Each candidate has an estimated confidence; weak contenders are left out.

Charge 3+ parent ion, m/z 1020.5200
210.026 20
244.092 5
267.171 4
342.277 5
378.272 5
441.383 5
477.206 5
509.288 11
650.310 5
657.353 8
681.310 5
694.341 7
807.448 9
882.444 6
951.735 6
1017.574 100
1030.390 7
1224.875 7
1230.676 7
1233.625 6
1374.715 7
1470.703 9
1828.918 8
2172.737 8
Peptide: AETGGGEGVEVLKNEPFDNVPLLNGQFTK (confidence 0.60); alternatively none of these (confidence 0.40)
Observed mass: 3058.538 Da
Marked peaks: 1017.574 is y9, 509.288 is y9++, 1470.703 is b15, 807.448 is y7, 1230.676 is y11, 694.341 is y6, 244.092 is int. NE

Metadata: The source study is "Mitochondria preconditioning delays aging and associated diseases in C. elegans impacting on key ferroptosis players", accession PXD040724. Source organism: Caenorhabditis elegans. Sample details: material: whole worms; extract: tryptic digest of worm lysate. Cleavage enzyme: trypsin. The instrument in this experiment was Q Exactive.